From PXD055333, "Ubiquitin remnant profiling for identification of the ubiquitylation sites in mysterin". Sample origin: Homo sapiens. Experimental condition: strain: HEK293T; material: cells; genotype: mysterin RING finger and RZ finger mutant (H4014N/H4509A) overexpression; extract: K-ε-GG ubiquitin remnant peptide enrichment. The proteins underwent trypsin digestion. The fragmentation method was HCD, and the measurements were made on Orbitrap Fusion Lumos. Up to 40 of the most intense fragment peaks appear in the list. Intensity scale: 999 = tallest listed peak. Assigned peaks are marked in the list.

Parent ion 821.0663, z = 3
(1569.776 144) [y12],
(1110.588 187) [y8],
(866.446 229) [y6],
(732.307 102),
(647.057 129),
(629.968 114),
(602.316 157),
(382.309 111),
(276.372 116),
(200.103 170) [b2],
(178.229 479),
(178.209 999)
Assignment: AQWITYETTQEMLNYAK[GG]TR
Confidence in the match: 0.60
Close rivals: none